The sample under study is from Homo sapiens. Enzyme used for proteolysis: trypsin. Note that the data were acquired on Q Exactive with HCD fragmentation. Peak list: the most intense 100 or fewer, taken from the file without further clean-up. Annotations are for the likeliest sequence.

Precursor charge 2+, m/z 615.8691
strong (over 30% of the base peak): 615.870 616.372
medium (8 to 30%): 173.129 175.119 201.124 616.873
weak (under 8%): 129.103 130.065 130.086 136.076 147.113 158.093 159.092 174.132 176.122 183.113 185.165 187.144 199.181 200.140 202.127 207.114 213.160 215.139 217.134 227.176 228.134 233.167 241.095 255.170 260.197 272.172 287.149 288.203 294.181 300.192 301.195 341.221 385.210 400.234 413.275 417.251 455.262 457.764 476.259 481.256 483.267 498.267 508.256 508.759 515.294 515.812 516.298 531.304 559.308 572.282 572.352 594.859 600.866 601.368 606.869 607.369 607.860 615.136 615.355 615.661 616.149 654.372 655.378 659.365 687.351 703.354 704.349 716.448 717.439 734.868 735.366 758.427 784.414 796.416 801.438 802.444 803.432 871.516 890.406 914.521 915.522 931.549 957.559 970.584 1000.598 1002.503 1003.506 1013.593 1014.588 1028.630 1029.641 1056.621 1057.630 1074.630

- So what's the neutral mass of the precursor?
  1229.724 Da, found by subtracting 1.00728 from the m/z and multiplying the difference by 2.

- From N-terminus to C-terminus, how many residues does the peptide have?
  11 amino acid residues.

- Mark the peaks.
  y1 at 175.119, y5 at 515.294, y8 at 931.549, y9^2 at 515.812, y10^2 at 572.352, b2 at 201.124, b3 at 300.192, b4 at 413.275, b6 at 716.448, b9 at 957.559, b10 at 1056.621, y1-NH3 at 158.093, y4-H2O at 400.234, y5-NH3 at 498.267, y6-NH3 at 654.372, y7-NH3 at 801.438, y8-NH3 at 914.521, y8-NH3^2 at 457.764, y9-NH3 at 1013.593, b2-H2O at 183.113, a2 at 173.129, a10 at 1028.630, precursor-H2O^2 at 606.869, precursor^2 at 615.870, LV-CO internal at 185.165, LV internal at 213.160, a2 M+1 at 174.132, y1 M+1 at 176.122, b2 M+1 at 202.127, b3 M+1 at 301.195, y5 M+1 at 516.298, precursor-H2O^2 M+1 at 607.369, precursor^2 M+1 at 616.372, precursor^2 M+2 at 616.873, y6-NH3 M+1 at 655.378, y7-NH3 M+1 at 802.444, y8-NH3 M+1 at 915.522, y9-NH3 M+1 at 1014.588, a10 M+1 at 1029.641, b10 M+1 at 1057.630

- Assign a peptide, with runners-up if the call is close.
  SLVLFRPGSVR, 99%

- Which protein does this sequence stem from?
  Limbic system-associated membrane protein (LSAMP, Q13449), residues 302 to 312.

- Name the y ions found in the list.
  y1, y5, y8, y9 and y10.

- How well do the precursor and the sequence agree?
  The error is -0.6 ppm, given a calculated m/z of 615.8695.

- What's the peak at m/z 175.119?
  The signal at m/z 175.119 corresponds to y1, namely the last residue (R), charge 1+.